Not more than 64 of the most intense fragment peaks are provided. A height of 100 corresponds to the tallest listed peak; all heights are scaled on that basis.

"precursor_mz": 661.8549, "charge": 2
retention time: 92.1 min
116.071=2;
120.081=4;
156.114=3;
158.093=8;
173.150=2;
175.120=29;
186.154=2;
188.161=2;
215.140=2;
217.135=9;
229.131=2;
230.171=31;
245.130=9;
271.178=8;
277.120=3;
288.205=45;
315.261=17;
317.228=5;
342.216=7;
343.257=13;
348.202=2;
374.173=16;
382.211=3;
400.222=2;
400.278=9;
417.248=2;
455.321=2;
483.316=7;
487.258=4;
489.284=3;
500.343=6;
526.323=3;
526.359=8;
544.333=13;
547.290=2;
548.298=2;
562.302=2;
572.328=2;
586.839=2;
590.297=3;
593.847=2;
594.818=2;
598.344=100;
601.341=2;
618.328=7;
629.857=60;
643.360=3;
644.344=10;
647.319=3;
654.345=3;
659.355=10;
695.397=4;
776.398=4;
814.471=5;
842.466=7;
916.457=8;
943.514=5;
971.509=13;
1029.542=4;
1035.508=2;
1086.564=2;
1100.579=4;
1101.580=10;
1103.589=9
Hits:
* [TMT6plex]-LGM[Oxidation]DPFELR [confident]
PTMs: a TMT 6/10/11-plex tag on the N-terminus and oxidation on M3; Molecular formula: C56[13C]4H96N13[15N]O17S; Calculated monoisotopic mass: 1321.6903 Da; Share of listed intensity explained: 71%; Backbone bonds with an ion: 6 of 8; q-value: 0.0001; Protein: Aldehyde oxidase and xanthine dehydrogenase molybdopterin binding (Dhaf_3146, B8G1B6); Location: 556-564; Precursor neutral mass: 1321.695 Da; Order not shown by the fragments: D4-F6
Ion assignments:
120.081 imm(F)
158.093 y1-NH3
175.120 y1
230.171 intact tag
271.178 y2-NH3
288.205 y2
315.261 a1
343.257 b1
374.173 internal-PFE
400.222 y3-NH3
400.278 b2
417.248 y3
483.316 b3-CH4SO
487.258 internal-PFEL
547.290 y4-NH3
598.344 b4-CH4SO
629.857 precursor-CH4SO^2+
643.360 y5-H2O
644.344 y5-NH3
695.397 b5-CH4SO
776.398 y6
842.466 b6-CH4SO
916.457 y8-CH4SO
971.509 b7-CH4SO
1035.508 b7

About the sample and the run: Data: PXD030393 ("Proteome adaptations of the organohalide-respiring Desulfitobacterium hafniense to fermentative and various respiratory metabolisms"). Organism of origin: Desulfitobacterium hafniense DCB-2. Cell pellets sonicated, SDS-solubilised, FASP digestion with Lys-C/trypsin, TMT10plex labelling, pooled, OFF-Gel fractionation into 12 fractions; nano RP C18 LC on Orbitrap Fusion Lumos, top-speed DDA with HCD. Recorded for this sample: strain: DCB-2; material: cells; extract: OFF-Gel peptide fraction; fraction: 01. Protease used: trypsin. Spectra from Orbitrap Fusion Lumos, fragmentation method HCD.